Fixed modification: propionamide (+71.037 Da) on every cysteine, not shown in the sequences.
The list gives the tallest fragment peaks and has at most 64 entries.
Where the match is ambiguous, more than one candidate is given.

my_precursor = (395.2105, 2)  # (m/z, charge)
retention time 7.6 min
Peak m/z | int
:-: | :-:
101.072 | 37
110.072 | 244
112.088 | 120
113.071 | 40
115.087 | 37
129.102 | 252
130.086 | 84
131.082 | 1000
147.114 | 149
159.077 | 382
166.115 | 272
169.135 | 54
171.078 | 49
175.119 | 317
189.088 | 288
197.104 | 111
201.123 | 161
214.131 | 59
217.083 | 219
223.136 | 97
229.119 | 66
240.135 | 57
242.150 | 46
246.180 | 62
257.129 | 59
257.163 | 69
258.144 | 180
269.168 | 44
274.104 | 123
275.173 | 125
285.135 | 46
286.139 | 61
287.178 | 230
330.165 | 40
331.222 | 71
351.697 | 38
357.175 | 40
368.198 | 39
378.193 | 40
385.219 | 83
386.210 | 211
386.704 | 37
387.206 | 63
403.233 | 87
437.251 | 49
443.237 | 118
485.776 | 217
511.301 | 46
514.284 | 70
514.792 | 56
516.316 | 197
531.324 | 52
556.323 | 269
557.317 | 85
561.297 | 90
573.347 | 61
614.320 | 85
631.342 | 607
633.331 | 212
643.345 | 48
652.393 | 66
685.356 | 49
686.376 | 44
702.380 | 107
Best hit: SADLQQK 0.99
Calculated monoisotopic mass: 788.4028 Da
Precursor error: +4.6 ppm
Explained intensity: 49%
Bond coverage: 6 of 6
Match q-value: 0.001
Protein: Transposase (putative) YhgA-like domain-containing protein (SAMN02745219_02413, A0A1M6ITM2)
Location: 271-277
Observed mass: 788.406 Da
Stretches of unproven order: none
Ions assigned: 101.07: imm(Q), 129.10: y(1)-H2O, 130.09: y(1)-NH3, 131.08: a(2), 147.11: y(1), 159.08: b(2), 201.12: int(DL-CO), 229.12: int(DL), 242.15: int(LQ), 257.16: y(2)-H2O, 258.14: y(2)-NH3, 274.10: b(3), 275.17: y(2), 351.70: y(6)^2, 385.22: y(3)-H2O, 386.21: p-H2O^2, 403.23: y(3), 516.32: y(4), 614.32: y(5)-NH3, 631.34: y(5), 685.36: y(6)-NH3, 702.38: y(6)

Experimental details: This one is from Desulfofundulus sp. TPOSR. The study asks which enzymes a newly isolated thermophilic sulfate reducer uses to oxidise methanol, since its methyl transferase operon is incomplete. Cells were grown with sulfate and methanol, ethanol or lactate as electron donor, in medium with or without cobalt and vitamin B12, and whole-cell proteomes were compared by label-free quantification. Conditions of this sample: strain: TPOSR (DSM 110707); genome: GCF_011393055.1; material: cells; treatment: lactate (20 mM) as electron donor; time: mid-exponential phase. Protease used: trypsin. The instrument in this experiment was Orbitrap Exploris 480; ions were fragmented by HCD.